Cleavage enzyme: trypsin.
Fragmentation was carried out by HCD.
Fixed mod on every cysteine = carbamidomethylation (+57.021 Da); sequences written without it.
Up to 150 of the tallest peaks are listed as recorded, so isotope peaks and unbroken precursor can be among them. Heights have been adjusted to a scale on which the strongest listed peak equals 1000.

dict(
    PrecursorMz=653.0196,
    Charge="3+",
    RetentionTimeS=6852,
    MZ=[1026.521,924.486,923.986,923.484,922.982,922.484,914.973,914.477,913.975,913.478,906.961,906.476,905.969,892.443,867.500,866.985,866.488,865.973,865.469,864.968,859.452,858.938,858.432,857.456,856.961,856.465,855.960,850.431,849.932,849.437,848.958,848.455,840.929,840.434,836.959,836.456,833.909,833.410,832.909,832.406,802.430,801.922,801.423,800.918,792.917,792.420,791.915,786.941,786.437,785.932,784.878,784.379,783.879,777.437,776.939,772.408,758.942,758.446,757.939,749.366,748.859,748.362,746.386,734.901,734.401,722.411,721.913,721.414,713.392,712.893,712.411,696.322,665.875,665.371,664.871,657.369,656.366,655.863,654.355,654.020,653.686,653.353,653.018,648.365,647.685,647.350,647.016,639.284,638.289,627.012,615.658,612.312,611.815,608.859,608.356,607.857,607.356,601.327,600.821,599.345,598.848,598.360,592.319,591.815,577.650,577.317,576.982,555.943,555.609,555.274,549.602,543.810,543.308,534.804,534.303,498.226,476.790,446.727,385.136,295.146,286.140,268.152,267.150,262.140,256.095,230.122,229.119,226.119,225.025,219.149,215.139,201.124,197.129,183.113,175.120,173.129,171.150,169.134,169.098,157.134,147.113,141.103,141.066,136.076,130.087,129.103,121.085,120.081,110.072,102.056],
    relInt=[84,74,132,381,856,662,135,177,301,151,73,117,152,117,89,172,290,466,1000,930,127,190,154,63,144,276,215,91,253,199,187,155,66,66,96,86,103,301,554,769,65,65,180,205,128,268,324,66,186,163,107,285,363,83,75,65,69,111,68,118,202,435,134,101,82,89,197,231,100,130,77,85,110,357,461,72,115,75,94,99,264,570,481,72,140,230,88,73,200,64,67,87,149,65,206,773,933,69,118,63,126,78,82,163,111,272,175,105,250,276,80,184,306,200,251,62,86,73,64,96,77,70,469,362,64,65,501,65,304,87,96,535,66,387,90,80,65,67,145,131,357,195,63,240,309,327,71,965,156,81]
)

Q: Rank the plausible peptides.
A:
  LDGTEIN(deam)GRNIRLIEDK	99%

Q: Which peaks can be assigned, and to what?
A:
102.056: imm. E
129.103: y1-H2O+
130.087: y1-NH3+
147.113: y1+
201.124: a2+
229.119: b2+
230.122: b2+ iso1
262.140: y2+
286.140: b3+
498.226: b5-H2O+
576.982: y15+++
577.317: y15+++ iso1
577.650: y15+++ iso2
598.848: y10-NH3++
599.345: y10-NH3++ iso1
607.356: y10++
607.857: y10++ iso1
608.356: y10++ iso2
608.859: y10++ iso3
647.016: precursor-H2O+++
647.350: precursor-NH3+++
647.685: precursor-NH3+++ iso1
653.018: precursor+++
653.353: precursor+++ iso1
653.686: precursor+++ iso2
654.020: precursor+++ iso3
655.863: y11-H2O++
656.366: y11-H2O++ iso1
664.871: y11++
665.371: y11++ iso1
665.875: y11++ iso2
712.411: y12-H2O++
712.893: y12-NH3++
713.392: y12-NH3++ iso1
721.414: y12++
721.913: y12++ iso1
722.411: y12++ iso2
785.932: y13++
786.437: y13++ iso1
786.941: y13++ iso2
836.456: y14++
836.959: y14++ iso1
848.455: b15++
848.958: b15++ iso1
855.960: y15-H2O++
856.465: y15-H2O++ iso1
856.961: y15-H2O++ iso2
857.456: y15-H2O++ iso3
864.968: y15++
865.469: y15++ iso1
865.973: y15++ iso2
905.969: b16++
906.476: b16++ iso1
913.478: y16-H2O++
913.975: y16-NH3++
914.477: y16-NH3++ iso1
914.973: y16-NH3++ iso2
922.484: y16++
922.982: y16++ iso1
923.484: y16++ iso2
923.986: y16++ iso3